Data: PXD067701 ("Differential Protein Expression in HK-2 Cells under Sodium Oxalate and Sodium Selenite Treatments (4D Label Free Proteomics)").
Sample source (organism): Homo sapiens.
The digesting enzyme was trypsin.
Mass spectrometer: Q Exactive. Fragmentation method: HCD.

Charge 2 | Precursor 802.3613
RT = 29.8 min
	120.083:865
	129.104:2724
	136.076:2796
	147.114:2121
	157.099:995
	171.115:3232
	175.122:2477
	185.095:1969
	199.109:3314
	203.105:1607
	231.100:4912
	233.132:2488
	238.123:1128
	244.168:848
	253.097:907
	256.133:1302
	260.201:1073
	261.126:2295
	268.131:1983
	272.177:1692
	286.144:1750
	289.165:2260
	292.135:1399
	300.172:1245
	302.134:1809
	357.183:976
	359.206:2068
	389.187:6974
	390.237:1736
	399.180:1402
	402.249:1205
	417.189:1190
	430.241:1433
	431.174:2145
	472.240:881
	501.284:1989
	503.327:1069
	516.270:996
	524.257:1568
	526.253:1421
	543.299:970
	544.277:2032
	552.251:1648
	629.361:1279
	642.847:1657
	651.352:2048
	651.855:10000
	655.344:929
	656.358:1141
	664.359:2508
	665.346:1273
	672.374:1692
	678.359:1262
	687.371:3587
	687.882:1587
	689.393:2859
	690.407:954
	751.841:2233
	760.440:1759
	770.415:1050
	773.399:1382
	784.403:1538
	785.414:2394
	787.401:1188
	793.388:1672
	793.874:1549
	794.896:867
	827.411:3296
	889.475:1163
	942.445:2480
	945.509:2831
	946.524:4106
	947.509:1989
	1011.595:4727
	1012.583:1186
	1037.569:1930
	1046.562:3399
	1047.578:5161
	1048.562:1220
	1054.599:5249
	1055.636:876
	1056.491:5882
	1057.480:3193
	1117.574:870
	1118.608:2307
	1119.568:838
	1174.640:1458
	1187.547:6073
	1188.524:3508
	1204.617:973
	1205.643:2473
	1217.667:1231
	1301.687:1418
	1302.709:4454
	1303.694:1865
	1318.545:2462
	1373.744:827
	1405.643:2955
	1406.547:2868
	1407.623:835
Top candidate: TPSMMNDYYAASPR (prob. 99%)
Mods: none; Calculated monoisotopic mass: 1602.6807 Da; Precursor mass error: +17.1 ppm; Intensity explained: 23%; Measured neutral mass: 1602.708 Da; Specificity: one end was not made by the enzyme; Order not fixed by the main ion series: none
Matched peaks: 175.122: y1 | 272.177: y2 | 359.206: y3 | 430.241: y4 | 501.284: y5 | 664.359: y6 | 827.411: y7 | 942.445: y8 | 1056.491: y9 | 1187.547: y10 | 1318.545: y11 | 751.841: y13++ | 199.109: b2 | 286.144: b3 | 417.189: b4 | 268.131: b3-H2O | 399.180: b4-H2O | 171.115: a2 | 136.076: imm Y